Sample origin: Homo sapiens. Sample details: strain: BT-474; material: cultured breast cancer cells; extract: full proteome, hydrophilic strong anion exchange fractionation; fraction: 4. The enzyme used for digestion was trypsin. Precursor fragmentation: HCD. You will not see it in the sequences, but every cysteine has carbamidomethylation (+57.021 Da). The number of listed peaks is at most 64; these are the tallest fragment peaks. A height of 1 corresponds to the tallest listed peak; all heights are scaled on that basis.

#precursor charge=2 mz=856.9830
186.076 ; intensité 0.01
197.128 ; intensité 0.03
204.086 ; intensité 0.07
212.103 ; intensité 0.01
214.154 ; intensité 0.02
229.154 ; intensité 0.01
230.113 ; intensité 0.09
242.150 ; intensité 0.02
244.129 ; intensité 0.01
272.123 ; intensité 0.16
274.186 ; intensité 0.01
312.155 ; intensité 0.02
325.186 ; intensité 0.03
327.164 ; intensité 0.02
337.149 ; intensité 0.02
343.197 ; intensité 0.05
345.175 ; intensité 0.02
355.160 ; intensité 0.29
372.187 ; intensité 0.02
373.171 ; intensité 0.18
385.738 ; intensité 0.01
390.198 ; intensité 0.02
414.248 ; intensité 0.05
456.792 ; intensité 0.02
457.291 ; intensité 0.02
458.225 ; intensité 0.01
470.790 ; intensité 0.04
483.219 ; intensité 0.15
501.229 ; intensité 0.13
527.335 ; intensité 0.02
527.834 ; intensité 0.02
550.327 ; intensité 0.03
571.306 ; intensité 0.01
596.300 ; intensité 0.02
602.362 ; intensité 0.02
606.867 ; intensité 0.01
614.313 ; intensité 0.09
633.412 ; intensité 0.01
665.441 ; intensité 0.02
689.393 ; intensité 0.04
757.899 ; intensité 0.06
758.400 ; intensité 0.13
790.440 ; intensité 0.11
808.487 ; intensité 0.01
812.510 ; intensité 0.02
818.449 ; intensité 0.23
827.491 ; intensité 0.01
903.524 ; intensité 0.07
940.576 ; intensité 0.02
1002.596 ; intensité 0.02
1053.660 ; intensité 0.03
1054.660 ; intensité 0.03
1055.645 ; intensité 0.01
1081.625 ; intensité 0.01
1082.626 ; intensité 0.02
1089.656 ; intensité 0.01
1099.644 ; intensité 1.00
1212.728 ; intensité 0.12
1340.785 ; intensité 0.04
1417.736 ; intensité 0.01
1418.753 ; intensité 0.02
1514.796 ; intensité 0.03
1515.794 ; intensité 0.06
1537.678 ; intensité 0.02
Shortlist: {"(carb)-DLTQLPVITSNTIVR": "99%"}
PTMs: carbamylation on the N-terminus | Calculated monoisotopic mass: 1711.9468 Da | Cleavages seen: 10 of 14 | Organism: Homo sapiens | Measured neutral mass: 1711.951 Da | Order not shown by the fragments: D1-L2, N11-I13, V14-R15
Labelled peaks:
274.186 → y2
602.362 → y5
689.393 → y6
790.440 → y7
903.524 → y8
1002.596 → y9
1099.644 → y10
550.327 → y10^2
1212.728 → y11
606.867 → y11^2
1340.785 → y12
272.123 → b2
373.171 → b3
501.229 → b4
614.313 → b5
1081.625 → y10-H2O
1082.626 → y10-NH3
355.160 → b3-H2O
483.219 → b4-H2O
596.300 → b5-H2O
244.129 → a2
345.175 → a3
197.128 → PV internal
212.103 → TQ-H2O internal
214.154 → QL-CO internal
230.113 → TQ internal
242.150 → QL internal
325.186 → LTQ-H2O internal
343.197 → LTQ internal